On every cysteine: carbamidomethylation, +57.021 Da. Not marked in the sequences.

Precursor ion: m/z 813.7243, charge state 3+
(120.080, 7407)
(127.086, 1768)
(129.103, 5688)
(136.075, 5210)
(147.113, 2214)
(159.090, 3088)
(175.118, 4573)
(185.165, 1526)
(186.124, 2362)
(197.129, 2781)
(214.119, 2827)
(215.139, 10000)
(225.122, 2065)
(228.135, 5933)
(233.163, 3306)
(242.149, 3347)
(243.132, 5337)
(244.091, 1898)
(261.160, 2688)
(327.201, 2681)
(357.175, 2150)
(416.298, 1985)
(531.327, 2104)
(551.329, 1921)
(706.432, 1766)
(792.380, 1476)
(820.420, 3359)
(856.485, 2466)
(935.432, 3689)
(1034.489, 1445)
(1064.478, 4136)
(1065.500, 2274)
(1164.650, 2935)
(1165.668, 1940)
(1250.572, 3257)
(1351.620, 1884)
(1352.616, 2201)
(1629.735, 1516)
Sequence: ELLNVIQDYTWEDSSDDKIR (almost certain)
Error: -3.7 ppm | Intensity explained: 65% | Bond coverage: 10 of 19 | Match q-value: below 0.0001 | Precursor neutral mass: 2438.151 Da
Fragment matches: 215.14: a2, 228.14: internal LN, 243.13: b2, 136.08: Imm-Y, 175.12: y1, 1064.48: y9, 935.43: y8, 820.42: y7, 242.15: internal IQ, 1250.57: y10, 159.09: Imm-W, 214.12: internal NV, 327.20: internal LNV, 186.12: internal NV-CO, 1352.62: y11 iso1, 357.18: internal IQD, 531.33: y4, 225.12: b2-H2O, 416.30: y3, 551.33: b5-H2O, 244.09: internal QD, 1351.62: y11, 1629.74: y13

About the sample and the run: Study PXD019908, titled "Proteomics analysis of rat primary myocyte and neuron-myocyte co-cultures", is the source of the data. Origin (species): Rattus norvegicus. The protease here was trypsin. Recorded on Q Exactive.